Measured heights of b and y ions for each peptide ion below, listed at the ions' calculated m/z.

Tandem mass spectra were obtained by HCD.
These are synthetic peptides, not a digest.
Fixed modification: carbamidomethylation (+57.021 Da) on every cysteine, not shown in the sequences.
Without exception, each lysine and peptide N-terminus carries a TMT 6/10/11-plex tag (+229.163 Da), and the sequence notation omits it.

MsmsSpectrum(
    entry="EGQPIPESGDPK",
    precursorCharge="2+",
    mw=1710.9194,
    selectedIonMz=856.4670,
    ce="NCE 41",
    peaks=[(1239.605,6,"b10"),(1168.641,3,"y9"),(980.525,1,"b7"),(958.504,10,"y7"),(754.430,15,"b5"),(732.409,3,"y5"),(645.377,1,"y4"),(641.346,12,"b4"),(544.293,43,"b3"),(479.756,2,"y7^2"),(473.328,100,"y2"),(416.234,12,"b2"),(376.276,8,"y1"),(359.213,10,"b1")]
)

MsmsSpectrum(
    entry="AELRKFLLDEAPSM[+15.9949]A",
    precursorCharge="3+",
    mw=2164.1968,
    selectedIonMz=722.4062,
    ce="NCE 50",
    peaks=[(1316.845,11,"b7"),(837.503,18,"b10^2"),(772.982,100,"b9^2"),(715.468,11,"b8^2"),(699.435,30,"b4"),(658.926,30,"b7^2"),(602.384,23,"b6^2"),(543.334,27,"b3"),(528.850,4,"b5^2"),(430.250,85,"b2"),(421.175,9,"y4"),(350.221,3,"b4^2"),(324.122,20,"y3"),(301.207,51,"b1"),(237.090,41,"y2")]
)

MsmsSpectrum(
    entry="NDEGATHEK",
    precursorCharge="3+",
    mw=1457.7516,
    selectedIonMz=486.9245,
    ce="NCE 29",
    peaks=[(817.389,61,"b6"),(743.425,5,"y4"),(716.341,49,"b5"),(645.304,28,"b4"),(642.377,38,"y3"),(588.283,20,"b3"),(542.249,25,"b8^2"),(505.318,100,"y2"),(500.767,25,"y7^2"),(477.728,37,"b7^2"),(459.240,31,"b2"),(436.245,19,"y6^2"),(407.735,5,"y5^2"),(376.276,57,"y1"),(372.216,27,"y4^2"),(321.692,94,"y3^2")]
)

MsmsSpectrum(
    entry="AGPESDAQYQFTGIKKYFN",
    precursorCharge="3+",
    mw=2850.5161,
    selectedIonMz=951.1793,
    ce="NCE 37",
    peaks=[(1575.930,6,"y9"),(1428.861,9,"y8"),(1423.669,2,"b11"),(1327.814,12,"y7"),(1276.601,15,"b10"),(1276.165,5,"y18^2"),(1270.792,3,"y6"),(1247.655,4,"y17^2"),(1157.708,15,"y5"),(1148.542,17,"b9"),(1134.607,3,"y15^2"),(1091.091,4,"y14^2"),(1033.577,17,"y13^2"),(1026.544,11,"b15^2"),(998.059,4,"y12^2"),(985.479,62,"b8"),(934.030,8,"y11^2"),(857.420,35,"b7"),(852.498,9,"y10^2"),(800.450,21,"y4"),(788.469,16,"y9^2"),(786.383,100,"b6"),(714.934,15,"y8^2"),(671.356,13,"b5"),(664.411,21,"y7^2"),(635.900,5,"y6^2"),(584.324,42,"b4"),(579.358,5,"y5^2"),(455.282,2,"b3"),(358.229,44,"b2"),(301.207,57,"b1"),(120.081,7,"imm F")]
)

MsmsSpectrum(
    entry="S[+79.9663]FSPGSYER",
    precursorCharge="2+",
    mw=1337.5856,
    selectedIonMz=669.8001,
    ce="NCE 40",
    peaks=[(1035.439,2,"b7"),(942.432,13,"y8"),(872.375,1,"b6"),(795.363,14,"y7"),(785.343,3,"b5"),(708.331,35,"y6"),(631.269,4,"b3"),(611.278,7,"y5"),(554.257,4,"y4"),(544.237,1,"b2"),(467.225,5,"y3"),(398.185,2,"y7^2"),(397.169,14,"b1"),(354.669,5,"y6^2"),(304.162,6,"y2"),(175.119,100,"y1")]
)

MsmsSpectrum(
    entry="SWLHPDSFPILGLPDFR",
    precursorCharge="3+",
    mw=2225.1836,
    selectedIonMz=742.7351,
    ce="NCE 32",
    peaks=[(1473.774,11,"y13"),(1376.721,5,"y12"),(1261.694,11,"y11"),(1199.605,9,"b8"),(1174.662,8,"y10"),(1052.536,4,"b7"),(1027.594,100,"y9"),(965.504,4,"b6"),(953.009,5,"b15^2"),(930.541,18,"y8"),(846.969,5,"b13^2"),(817.457,38,"y7"),(790.427,13,"b12^2"),(761.916,10,"b11^2"),(753.424,73,"b4"),(737.390,9,"y13^2"),(705.374,38,"b10^2"),(704.373,45,"y6"),(648.832,17,"b9^2"),(647.351,6,"y5"),(616.366,53,"b3"),(600.306,27,"b8^2"),(587.835,2,"y10^2"),(534.267,15,"y4"),(526.772,30,"b7^2"),(514.300,9,"y9^2"),(503.282,12,"b2"),(483.256,39,"b6^2"),(425.742,2,"b5^2"),(377.216,21,"b4^2"),(322.187,71,"y2"),(317.202,2,"b1"),(175.119,5,"y1")]
)

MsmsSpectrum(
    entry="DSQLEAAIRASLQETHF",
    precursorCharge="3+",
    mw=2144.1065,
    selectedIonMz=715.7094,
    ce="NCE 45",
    peaks=[(1057.573,12,"b8"),(944.489,52,"b7"),(873.452,37,"b6"),(871.468,25,"b14^2"),(806.946,37,"b13^2"),(802.414,59,"b5"),(742.917,30,"b12^2"),(686.375,36,"b11^2"),(673.372,53,"b4"),(607.341,13,"b9^2"),(560.288,100,"b3"),(432.229,36,"b2"),(345.197,93,"b1"),(303.145,72,"y2"),(166.086,14,"y1")]
)

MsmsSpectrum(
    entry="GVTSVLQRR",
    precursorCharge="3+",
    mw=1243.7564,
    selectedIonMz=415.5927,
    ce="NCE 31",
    peaks=[(914.551,4,"b7"),(859.511,5,"y7"),(786.492,10,"b6"),(758.463,4,"y6"),(673.408,39,"b5"),(671.431,3,"y5"),(574.340,100,"b4"),(572.363,13,"y4"),(535.830,22,"b8^2"),(487.308,31,"b3"),(479.793,6,"y8^2"),(459.279,10,"y3"),(430.259,9,"y7^2"),(386.260,29,"b2"),(379.735,5,"y6^2"),(336.219,4,"y5^2"),(331.220,3,"y2"),(287.192,9,"b1"),(286.685,8,"y4^2"),(230.143,3,"y3^2"),(175.119,47,"y1"),(166.114,2,"y2^2")]
)

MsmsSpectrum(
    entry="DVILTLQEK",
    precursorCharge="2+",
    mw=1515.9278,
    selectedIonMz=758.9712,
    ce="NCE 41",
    peaks=[(1172.745,2,"y8"),(1141.667,2,"b8"),(1073.677,5,"y7"),(1012.624,4,"b7"),(960.593,13,"y6"),(884.565,4,"b6"),(847.509,15,"y5"),(771.481,21,"b5"),(746.461,14,"y4"),(670.434,35,"b4"),(633.377,17,"y3"),(557.350,61,"b3"),(505.318,18,"y2"),(444.266,81,"b2"),(376.276,31,"y1"),(345.197,100,"b1")]
)

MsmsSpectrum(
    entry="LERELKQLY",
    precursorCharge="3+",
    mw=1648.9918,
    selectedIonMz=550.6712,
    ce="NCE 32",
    peaks=[(893.566,25,"y5"),(780.482,50,"y4"),(678.424,50,"b7^2"),(654.380,25,"y8^2"),(614.395,25,"b6^2"),(589.858,75,"y7^2"),(472.297,75,"b2"),(379.224,50,"b4^2"),(343.254,25,"b1"),(314.703,50,"b3^2"),(295.165,50,"y2"),(182.081,100,"y1")]
)

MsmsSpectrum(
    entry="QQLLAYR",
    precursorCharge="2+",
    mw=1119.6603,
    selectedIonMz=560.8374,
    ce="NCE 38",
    peaks=[(946.556,16,"b6"),(783.493,74,"b5"),(763.446,32,"y6"),(712.456,79,"b4"),(635.388,16,"y5"),(599.371,93,"b3"),(522.303,15,"y4"),(486.287,68,"b2"),(409.219,12,"y3"),(358.229,42,"b1"),(338.182,9,"y2"),(175.119,100,"y1")]
)

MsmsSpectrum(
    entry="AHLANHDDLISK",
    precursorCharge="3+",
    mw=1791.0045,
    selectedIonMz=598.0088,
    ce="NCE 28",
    peaks=[(1056.589,1,"y7"),(919.530,23,"y6"),(804.503,28,"y5"),(746.409,2,"y11^2"),(736.430,18,"b5"),(708.875,5,"b11^2"),(689.476,22,"y4"),(677.880,2,"y10^2"),(665.359,33,"b10^2"),(622.387,12,"b4"),(621.338,2,"y9^2"),(608.817,93,"b9^2"),(585.819,11,"y8^2"),(576.392,61,"y3"),(552.275,100,"b8^2"),(551.350,6,"b3"),(528.798,15,"y7^2"),(494.762,55,"b7^2"),(463.308,88,"y2"),(438.266,7,"b2"),(437.248,20,"b6^2"),(376.276,13,"y1"),(368.719,4,"b5^2"),(311.697,2,"b4^2"),(301.207,2,"b1"),(276.179,1,"b3^2")]
)